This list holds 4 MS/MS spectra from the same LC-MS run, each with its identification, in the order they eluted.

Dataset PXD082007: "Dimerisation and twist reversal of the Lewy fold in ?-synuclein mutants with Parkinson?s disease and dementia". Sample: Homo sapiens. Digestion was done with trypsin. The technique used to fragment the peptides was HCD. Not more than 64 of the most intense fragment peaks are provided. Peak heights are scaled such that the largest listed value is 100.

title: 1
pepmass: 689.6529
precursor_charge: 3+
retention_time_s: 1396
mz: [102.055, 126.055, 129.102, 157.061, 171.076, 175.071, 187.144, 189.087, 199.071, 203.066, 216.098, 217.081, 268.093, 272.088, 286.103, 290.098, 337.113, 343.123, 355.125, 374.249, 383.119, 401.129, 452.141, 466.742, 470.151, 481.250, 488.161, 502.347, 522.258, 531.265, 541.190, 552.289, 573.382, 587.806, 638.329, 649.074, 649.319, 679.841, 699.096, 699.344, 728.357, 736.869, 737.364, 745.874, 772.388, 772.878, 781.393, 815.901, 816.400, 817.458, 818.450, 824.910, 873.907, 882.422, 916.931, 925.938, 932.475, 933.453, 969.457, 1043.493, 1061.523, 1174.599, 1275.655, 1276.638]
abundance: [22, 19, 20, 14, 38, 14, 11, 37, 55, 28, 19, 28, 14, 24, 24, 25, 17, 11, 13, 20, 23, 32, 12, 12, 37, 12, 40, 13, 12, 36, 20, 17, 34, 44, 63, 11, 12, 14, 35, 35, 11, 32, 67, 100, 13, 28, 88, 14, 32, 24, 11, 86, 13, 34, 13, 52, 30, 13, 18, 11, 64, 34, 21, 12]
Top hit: ESSDSANTTIEDEDAKARK
Confidence in the match: near certain, 99%
PTMs: none
Intensity explained: 78%
Cleavages seen: 14 of 18
Fragment matches:
a1: 102.055
y1-H2O: 129.102
int. SS-H2O: 157.061
int. SS: 175.071
a2: 189.087
b2-H2O: 199.071
int. SD: 203.066
int. NT: 216.098
b2: 217.081
int. SSD-H2O: 272.088
b3-H2O: 286.103
int. SSD: 290.098
y3: 374.249
b4-H2O: 401.129
y8²⁺: 466.742
b5-H2O: 488.161
y4: 502.347
y9-H2O²⁺: 522.258
y9²⁺: 531.265
y5: 573.382
y10²⁺: 587.806
y11²⁺: 638.329
y12-H2O²⁺: 679.841
y13-H2O²⁺: 736.869
y13-NH3²⁺: 737.364
y13²⁺: 745.874
y14-H2O²⁺: 772.388
y14-NH3²⁺: 772.878
y14²⁺: 781.393
y15-H2O²⁺: 815.901
y15-NH3²⁺: 816.400
y7: 817.458
y15²⁺: 824.910
y16-NH3²⁺: 873.907
y16²⁺: 882.422
y17-H2O²⁺: 916.931
y17²⁺: 925.938
y8: 932.475
y18²⁺: 969.457
y9: 1061.523
y10: 1174.599
y11: 1275.655

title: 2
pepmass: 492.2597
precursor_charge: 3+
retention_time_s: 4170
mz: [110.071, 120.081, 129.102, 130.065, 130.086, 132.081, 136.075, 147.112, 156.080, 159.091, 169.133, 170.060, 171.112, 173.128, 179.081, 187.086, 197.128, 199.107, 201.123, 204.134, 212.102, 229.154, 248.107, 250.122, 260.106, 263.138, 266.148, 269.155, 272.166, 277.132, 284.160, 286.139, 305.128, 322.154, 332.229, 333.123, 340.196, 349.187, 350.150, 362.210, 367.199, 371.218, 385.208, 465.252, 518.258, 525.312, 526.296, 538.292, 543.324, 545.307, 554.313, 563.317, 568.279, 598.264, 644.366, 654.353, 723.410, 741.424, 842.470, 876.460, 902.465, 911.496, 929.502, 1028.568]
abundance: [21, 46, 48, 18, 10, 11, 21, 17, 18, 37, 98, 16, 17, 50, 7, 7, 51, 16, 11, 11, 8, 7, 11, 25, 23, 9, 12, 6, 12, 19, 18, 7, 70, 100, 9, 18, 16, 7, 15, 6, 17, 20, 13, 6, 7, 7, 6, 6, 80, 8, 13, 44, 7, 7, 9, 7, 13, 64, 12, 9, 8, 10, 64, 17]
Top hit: WYPVSTPTPNKGK
Confidence in the match: near certain, 99%
PTMs: none
Intensity explained: 65%
Cleavages seen: 10 of 12
Organism: Homo sapiens
Fragment matches:
y1-H2O: 129.102
y1-NH3: 130.086
imm. Y: 136.075
y1: 147.112
imm. W: 159.091
int. PV-CO: 169.133
int. TP-CO: 171.112
int. PV: 197.128
int. TP: 199.107
y2: 204.134
int. PN: 212.102
int. PVS-H2O: 266.148
y5²⁺: 272.166
int. PVS: 284.160
int. STP: 286.139
a2: 322.154
y3: 332.229
int. PNK: 340.196
b2: 350.150
y7-H2O²⁺: 362.210
y7²⁺: 371.218
int. PVST: 385.208
y9²⁺: 465.252
y5-NH3: 526.296
y5: 543.324
y11-H2O²⁺: 554.313
y11²⁺: 563.317
y6: 644.366
y7-H2O: 723.410
y7: 741.424
y8: 842.470
y9-H2O: 911.496
y9: 929.502
y10: 1028.568

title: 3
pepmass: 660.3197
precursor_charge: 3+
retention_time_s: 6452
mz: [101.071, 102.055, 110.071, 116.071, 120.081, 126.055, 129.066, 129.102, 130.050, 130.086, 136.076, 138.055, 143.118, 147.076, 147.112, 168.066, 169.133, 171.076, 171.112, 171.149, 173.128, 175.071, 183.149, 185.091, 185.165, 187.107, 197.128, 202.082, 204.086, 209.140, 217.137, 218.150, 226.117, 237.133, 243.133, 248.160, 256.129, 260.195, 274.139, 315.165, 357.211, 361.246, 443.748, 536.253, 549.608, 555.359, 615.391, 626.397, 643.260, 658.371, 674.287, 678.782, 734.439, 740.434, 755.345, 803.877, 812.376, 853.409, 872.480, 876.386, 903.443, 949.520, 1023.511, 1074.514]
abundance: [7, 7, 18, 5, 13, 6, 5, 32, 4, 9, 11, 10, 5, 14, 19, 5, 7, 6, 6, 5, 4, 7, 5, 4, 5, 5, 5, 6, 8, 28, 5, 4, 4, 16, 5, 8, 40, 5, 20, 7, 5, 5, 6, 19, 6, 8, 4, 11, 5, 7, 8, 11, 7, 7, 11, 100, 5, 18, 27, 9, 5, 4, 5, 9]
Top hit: SSVVPC[+57.0215]ELAC[+57.0215]RTQC[+57.0215]ALK
Confidence in the match: very likely, 90%
PTMs: carbamidomethylation on C6, carbamidomethylation on C10 and carbamidomethylation on C14
Intensity explained: 42%
Cleavages seen: 6 of 16
Organism: Homo sapiens
Fragment matches:
imm. Q: 101.071
imm. E: 102.055
y1-H2O: 129.102
y1-NH3: 130.086
a2: 147.076
y1: 147.112
b2: 175.071
b3-H2O: 256.129
y2: 260.195
b3: 274.139
y12²⁺: 755.345
y13²⁺: 803.877
y14²⁺: 853.409

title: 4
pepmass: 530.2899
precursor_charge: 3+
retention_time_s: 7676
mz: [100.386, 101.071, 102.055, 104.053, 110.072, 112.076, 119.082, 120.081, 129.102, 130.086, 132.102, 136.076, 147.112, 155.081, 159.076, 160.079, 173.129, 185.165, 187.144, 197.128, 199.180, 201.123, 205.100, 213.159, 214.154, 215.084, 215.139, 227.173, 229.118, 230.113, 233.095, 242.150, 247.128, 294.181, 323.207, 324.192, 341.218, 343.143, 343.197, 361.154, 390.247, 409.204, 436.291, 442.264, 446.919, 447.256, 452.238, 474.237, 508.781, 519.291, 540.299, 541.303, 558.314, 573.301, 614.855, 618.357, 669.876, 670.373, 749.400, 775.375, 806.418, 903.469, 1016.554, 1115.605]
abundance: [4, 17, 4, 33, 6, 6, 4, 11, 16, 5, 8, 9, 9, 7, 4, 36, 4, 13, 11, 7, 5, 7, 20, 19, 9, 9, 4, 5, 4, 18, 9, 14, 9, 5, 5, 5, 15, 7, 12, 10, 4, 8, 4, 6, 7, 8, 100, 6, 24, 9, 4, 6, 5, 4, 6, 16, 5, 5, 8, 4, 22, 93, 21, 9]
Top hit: MTQLVLPGMVERSK
Confidence in the match: near certain, 99%
PTMs: none
Intensity explained: 75%
Cleavages seen: 11 of 13
Organism: Homo sapiens
Fragment matches:
imm. Q: 101.071
imm. E: 102.055
imm. M: 104.053
y1-H2O: 129.102
y1-NH3: 130.086
y1: 147.112
int. PG: 155.081
int. LV-CO: 185.165
int. VE-CO: 201.123
a2: 205.100
int. LV: 213.159
int. QL-CO: 214.154
b2-H2O: 215.084
int. VE: 229.118
int. TQ: 230.113
b2: 233.095
int. QL: 242.150
int. QLV: 341.218
b3-H2O: 343.143
int. TQL: 343.197
b3: 361.154
y3: 390.247
int. TQLV: 442.264
y8²⁺: 452.238
b4: 474.237
y9²⁺: 508.781
y4: 519.291
y10²⁺: 558.314
b5: 573.301
y11²⁺: 614.855
y5: 618.357
y12-H2O²⁺: 669.876
y12-NH3²⁺: 670.373
y6: 749.400
y7: 806.418
y8: 903.469
y9: 1016.554